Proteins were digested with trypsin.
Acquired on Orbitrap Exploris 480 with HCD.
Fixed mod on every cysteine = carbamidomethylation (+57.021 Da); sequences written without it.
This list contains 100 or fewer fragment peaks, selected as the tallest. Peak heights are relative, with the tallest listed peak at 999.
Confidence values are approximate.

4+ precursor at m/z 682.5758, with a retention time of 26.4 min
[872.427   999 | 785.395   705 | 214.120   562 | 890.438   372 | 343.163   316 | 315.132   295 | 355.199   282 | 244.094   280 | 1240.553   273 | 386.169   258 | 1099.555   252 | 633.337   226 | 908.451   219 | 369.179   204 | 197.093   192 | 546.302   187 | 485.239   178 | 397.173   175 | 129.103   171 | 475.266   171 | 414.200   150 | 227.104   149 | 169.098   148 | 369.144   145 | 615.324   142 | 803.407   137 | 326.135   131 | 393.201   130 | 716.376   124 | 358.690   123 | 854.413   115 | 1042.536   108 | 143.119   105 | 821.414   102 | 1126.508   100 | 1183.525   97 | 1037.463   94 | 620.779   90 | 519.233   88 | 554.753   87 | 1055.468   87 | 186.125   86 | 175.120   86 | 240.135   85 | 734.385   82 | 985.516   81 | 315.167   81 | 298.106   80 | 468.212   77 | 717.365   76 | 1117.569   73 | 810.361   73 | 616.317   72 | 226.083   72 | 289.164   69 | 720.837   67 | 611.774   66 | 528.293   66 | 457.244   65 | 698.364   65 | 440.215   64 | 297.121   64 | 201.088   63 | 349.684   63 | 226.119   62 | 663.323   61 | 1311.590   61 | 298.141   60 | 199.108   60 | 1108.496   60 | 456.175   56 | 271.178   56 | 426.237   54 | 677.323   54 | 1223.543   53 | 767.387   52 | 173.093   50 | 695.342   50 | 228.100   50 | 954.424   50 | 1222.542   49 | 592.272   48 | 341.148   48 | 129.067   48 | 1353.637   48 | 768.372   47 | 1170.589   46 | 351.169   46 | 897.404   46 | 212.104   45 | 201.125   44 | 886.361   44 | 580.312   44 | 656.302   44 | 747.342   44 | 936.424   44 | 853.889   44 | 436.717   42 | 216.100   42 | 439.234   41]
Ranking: none found
Precursor neutral mass: 2726.274 Da